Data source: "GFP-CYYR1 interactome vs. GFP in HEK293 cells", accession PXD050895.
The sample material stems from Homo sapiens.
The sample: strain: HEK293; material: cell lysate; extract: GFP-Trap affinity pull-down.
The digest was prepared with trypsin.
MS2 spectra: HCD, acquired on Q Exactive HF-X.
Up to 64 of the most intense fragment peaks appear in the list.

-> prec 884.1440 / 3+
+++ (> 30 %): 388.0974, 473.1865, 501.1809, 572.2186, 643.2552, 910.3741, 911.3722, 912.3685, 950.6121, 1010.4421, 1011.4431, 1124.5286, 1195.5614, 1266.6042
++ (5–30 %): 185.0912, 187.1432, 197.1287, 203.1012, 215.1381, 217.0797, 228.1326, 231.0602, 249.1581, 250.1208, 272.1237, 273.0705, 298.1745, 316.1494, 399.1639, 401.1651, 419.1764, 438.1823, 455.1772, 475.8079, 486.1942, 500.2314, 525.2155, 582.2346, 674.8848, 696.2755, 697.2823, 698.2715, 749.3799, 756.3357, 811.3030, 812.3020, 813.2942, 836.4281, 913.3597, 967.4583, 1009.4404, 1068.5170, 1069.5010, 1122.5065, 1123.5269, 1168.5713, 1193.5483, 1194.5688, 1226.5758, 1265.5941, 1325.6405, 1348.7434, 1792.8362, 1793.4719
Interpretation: TTSEVWLIDGLSPWDPPVLIQKR
Certainty: weak
Other candidates: nothing close
Observed mass: 2649.410 Da
Marked peaks: y8 at 950.6121, y8++ at 475.8079, y11++ at 674.8848, b2 at 203.1012, b4 at 419.1764, b2-H2O at 185.0912, b3-H2O at 272.1237, b4-H2O at 401.1651, b5-H2O at 500.2314
Likely interfering peptide: LTTPTYGDLNHLVSATMSGVTTCLR (3+), giving b2 at 215.1381, y8 at 836.4281, y9 at 967.4583, y10 at 1068.5170, y12 at 1226.5758, y13 at 1325.6405